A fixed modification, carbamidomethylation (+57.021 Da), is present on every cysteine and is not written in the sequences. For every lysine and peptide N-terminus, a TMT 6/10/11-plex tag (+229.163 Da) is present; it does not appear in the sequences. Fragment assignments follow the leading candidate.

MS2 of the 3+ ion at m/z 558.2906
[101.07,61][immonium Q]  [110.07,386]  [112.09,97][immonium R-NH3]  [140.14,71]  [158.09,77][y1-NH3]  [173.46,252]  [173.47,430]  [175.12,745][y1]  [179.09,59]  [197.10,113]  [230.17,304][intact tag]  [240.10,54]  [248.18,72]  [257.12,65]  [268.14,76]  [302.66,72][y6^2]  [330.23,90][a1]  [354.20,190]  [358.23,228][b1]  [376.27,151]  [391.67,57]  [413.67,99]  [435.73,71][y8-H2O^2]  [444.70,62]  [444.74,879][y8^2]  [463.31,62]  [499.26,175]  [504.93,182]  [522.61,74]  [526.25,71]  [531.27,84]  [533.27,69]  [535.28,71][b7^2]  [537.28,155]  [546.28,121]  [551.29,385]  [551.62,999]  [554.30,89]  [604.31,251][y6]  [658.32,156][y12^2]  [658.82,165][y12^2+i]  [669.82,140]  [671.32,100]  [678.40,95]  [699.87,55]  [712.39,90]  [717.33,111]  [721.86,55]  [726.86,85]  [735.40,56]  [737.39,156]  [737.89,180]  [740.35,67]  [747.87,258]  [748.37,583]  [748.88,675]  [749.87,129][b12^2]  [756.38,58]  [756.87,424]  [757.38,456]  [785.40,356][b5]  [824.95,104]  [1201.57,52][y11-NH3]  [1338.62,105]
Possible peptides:
1. QPSQDQRPTSSGR, probability 90%
Elemental formula: C64[13C]4H114N23[15N]O25 | Mass error: +0.5 ppm | Share of listed intensity explained: 31% | Cleavages seen: 4 of 12 | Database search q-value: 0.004 | Protein: C2H2-type domain-containing protein (CTHT_0025270, G0S5X5) | Location: 367-379 | Measured neutral mass: 1671.850 Da

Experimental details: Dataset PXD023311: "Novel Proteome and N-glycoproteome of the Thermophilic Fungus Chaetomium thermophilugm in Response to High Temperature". Derived from Thermochaetoides thermophila. Proteolytic enzyme: trypsin. Tandem mass spectra were obtained on Q Exactive Plus by means of HCD fragmentation.